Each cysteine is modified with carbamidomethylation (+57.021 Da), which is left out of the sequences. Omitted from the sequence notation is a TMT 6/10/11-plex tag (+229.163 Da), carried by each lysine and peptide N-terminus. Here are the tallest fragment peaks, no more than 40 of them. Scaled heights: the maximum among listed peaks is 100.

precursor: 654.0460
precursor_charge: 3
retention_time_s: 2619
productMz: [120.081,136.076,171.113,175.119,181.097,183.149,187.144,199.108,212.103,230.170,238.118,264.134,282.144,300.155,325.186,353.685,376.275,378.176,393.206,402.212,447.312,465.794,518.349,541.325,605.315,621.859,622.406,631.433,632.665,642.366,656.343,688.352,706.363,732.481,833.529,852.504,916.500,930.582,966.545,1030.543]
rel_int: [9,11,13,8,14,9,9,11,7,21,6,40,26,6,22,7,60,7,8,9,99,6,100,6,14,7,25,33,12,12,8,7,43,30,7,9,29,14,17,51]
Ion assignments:
- 171.113: int. TP-28
- 181.097: int. TP-18
- 199.108: int. TP
- 212.103: int. NP
- 230.170: intact tag
- 282.144: int. PTT-18
- 300.155: int. PTT
- 325.186: int. PIN
- 376.275: y1
- 447.312: y2
- 465.794: y7(2+)
- 518.349: y3
- 605.315: b3
- 631.433: y4
- 642.366: b4-64
- 688.352: b4-18
- 706.363: b4
- 732.481: y5
- 833.529: y6
- 852.504: b6-64
- 916.500: b6
- 930.582: y7
- 966.545: b7-64
- 1030.543: b7
Best hit: M[+15.9949]LDTPINPTTLAAK - very high
Modifications: oxidation on M1; Chemical formula: C81[13C]8H152N18[15N]2O26S; Monoisotopic mass: 1959.1116 Da; Precursor error: +2.3 ppm; Explained intensity: 78%; Bonds covered: 10 of 13; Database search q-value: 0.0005; Precursor neutral mass: 1959.116 Da

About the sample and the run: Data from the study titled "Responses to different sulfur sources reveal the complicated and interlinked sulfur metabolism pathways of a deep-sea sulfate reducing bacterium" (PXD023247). Sample origin: Oceanidesulfovibrio marinus. Experimental condition: run type: fraction series; strain: CS1; material: cells. Protease used: trypsin. The instrument in this experiment was Q Exactive Plus; ions were fragmented by HCD.